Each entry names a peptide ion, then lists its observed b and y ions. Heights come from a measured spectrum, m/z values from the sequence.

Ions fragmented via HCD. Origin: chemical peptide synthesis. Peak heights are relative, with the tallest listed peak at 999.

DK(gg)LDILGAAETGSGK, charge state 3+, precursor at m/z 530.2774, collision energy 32
147.113	40 y1
204.134	80 y2
291.166	100 y3
325.161	20 y7^2
348.188	200 y4
358.172	80 b2
360.680	10 y8^2
406.729	10 b6^2
435.240	30 b7^2
445.733	20 y10^2
449.235	450 y5
470.759	10 b8^2
471.256	120 b3
578.278	380 y6
586.283	260 b4
649.315	579 y7
699.367	719 b5
720.352	190 y8
777.374	999 y9
812.451	60 b6
869.473	170 b7
890.458	70 y10
940.510	60 b8
1011.547	10 b9

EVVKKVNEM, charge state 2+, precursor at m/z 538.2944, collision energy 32
150.058	360 y1
229.118	659 b2
279.101	80 y2
328.187	60 b3
374.705	60 y6^2
393.144	100 y3
399.248	40 b7^2
424.239	509 y7^2
463.769	330 b8^2
473.773	280 y8^2
492.212	30 y4
584.377	80 b5
620.307	509 y5
683.445	150 b6
748.402	839 y6
797.488	100 b7
847.471	999 y7
926.531	100 b8
946.539	30 y8

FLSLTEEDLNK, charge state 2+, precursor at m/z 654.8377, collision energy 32
147.113	260 y1
261.160	599 b2
348.192	200 b3
374.240	180 y3
489.267	150 y4
618.309	180 y5
747.352	200 y6
848.400	569 y7
961.484	180 y8
1048.520	999 b9
1161.600	60 y10

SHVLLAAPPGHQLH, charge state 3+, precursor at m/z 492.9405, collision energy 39
156.077	749 y1
225.098	999 b2
267.643	50 y4^2
269.161	100 y2
324.167	959 b3
344.680	280 y6^2
393.206	230 y7^2
397.219	90 y3
437.251	470 b4
534.278	150 y4
550.335	270 b5
591.300	130 y5
621.372	280 b6
688.353	360 y6
692.409	80 b7
785.405	200 y7
856.442	20 y8

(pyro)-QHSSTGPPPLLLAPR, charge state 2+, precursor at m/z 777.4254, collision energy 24
175.119	30 y1
249.098	260 b2
272.172	400 y2
336.130	310 b3
343.209	430 y3
423.162	190 b4
456.293	200 y4
487.313	90 y9^2
524.210	320 b5
569.377	150 y5
581.231	490 b6
653.380	40 y13^2
678.284	60 b7
682.461	10 y6
775.337	50 b8
779.514	110 y7
876.567	240 y8
973.619	999 y9
985.474	100 b10
1030.641	829 y10
1098.558	120 b11
1131.688	200 y11
1211.642	190 b12
1218.720	110 y12
1282.679	140 b13
1305.753	110 y13

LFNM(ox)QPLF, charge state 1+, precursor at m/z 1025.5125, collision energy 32
166.086	40 y1
261.160	340 b2
279.170	310 y2
375.203	999 b3
376.223	539 y3
504.282	60 y4
522.238	819 b4
650.297	210 b5
651.317	20 y5
747.349	60 b6
860.433	20 b7

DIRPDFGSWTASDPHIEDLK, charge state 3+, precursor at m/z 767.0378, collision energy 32
147.113	340 y1
229.118	30 b2
260.197	809 y2
375.224	80 y3
377.708	110 y6^2
385.219	170 b3
401.198	40 b7^2
426.235	529 y7^2
444.714	40 b8^2
482.272	50 b4
504.266	120 y4
527.264	40 y9^2
537.754	30 b9^2
562.783	40 y10^2
588.278	30 b10^2
597.299	240 b5
613.307	40 y11^2
617.350	250 y5
706.346	50 y12^2
744.367	80 b6
754.409	150 y6
801.389	180 b7
841.882	120 b15^2
851.462	999 y7
888.421	629 b8
898.424	40 b16^2
962.945	100 b17^2
966.489	90 y8
1020.458	210 b18^2
1053.521	290 y9
1074.500	250 b9
1077.000	20 b19^2
1124.558	260 y10
1175.548	90 b10
1225.606	170 y11
1246.585	60 b11
1333.617	120 b12
1448.644	589 b13

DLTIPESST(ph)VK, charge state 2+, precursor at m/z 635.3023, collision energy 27
147.113	40 y1
229.118	130 b2
330.166	340 b3
414.181	150 y7^2
443.250	20 b4
470.723	30 y8^2
601.259	20 y5
827.355	999 y7
940.439	90 y8
1041.486	160 y9

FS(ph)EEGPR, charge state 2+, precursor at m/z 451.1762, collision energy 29
175.119	180 y1
272.172	140 y2
315.074	100 b2
329.193	989 y3
458.236	999 y4
587.278	559 y5
754.277	270 y6

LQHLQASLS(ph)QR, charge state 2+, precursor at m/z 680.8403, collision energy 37
175.119	350 y1
242.150	130 b2
303.178	160 y2
379.209	999 b3
492.293	140 b4
620.352	50 b5

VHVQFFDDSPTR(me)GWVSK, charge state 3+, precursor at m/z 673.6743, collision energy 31
147.113	100 y1
234.145	280 y2
237.135	999 b2
333.213	60 y3
336.203	340 b3
464.262	90 b4
472.769	40 y8^2
516.285	290 y9^2
519.293	10 y4
573.799	100 y10^2
576.314	20 y5
611.330	60 b5
631.312	40 y11^2
704.846	120 y12^2
746.431	10 y6
750.865	20 b13^2
758.398	20 b6
778.381	210 y13^2
842.410	250 y14^2
843.905	50 b14^2
873.425	20 b7
891.944	490 y15^2
893.439	70 b15^2
936.955	20 b16^2
944.531	100 y8
988.452	60 b8
1031.563	90 y9
1146.590	50 y10
1261.617	80 y11
1408.686	60 y12

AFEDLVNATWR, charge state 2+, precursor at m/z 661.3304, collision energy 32
175.119	180 y1
219.113	549 b2
348.155	80 b3
361.198	110 y2
462.246	180 y3
463.182	230 b4
533.283	200 y4
576.266	80 b5
647.326	999 y5
675.335	20 b6
746.394	929 y6
859.478	430 y7
974.505	709 y8
1103.548	739 y9

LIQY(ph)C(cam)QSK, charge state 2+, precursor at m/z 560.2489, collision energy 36
147.113	190 y1
227.175	320 b2
234.145	430 y2
355.234	60 b3
362.203	210 y3
447.165	90 y6^2
503.707	70 y7^2
522.234	619 y4
765.264	999 y5
893.322	829 y6
1006.406	190 y7